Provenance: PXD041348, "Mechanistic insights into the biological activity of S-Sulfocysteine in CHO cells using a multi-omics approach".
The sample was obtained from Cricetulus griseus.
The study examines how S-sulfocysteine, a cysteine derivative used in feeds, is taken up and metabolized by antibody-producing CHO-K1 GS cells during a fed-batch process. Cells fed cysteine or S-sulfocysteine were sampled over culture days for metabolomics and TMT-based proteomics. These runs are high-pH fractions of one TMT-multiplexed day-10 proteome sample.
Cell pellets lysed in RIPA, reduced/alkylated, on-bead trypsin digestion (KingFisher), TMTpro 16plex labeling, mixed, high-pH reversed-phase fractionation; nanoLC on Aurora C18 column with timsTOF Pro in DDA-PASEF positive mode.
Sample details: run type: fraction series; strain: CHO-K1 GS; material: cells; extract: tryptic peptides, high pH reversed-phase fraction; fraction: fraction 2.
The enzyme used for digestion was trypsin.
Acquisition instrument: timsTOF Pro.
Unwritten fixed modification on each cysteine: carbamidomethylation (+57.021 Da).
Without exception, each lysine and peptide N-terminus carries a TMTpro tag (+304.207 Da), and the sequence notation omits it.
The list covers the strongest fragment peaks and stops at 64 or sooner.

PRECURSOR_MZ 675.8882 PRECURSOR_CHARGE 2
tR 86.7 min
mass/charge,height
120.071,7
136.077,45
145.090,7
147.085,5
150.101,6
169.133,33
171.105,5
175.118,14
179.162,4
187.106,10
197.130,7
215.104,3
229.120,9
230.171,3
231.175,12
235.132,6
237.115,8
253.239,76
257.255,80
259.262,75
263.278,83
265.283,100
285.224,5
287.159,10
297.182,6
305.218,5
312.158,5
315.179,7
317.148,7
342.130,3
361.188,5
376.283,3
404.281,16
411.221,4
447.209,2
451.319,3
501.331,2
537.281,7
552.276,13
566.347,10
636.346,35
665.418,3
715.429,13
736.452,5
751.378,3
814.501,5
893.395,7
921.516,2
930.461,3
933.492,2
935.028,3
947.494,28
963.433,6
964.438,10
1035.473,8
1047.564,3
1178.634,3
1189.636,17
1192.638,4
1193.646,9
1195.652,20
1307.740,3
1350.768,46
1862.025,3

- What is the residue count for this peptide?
  The peptide has 9 residues.

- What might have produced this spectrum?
  VPVDVAYQR [0.99]

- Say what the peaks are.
  136.077 (imm(Y)), 175.118 (y1), 376.283 (a1), 404.281 (b1), 501.331 (b2), 537.281 (y4), 636.346 (y5), 715.429 (b4), 751.378 (y6), 814.501 (b5), 930.461 (y8-NH3), 947.494 (y8), 1350.768 (prec)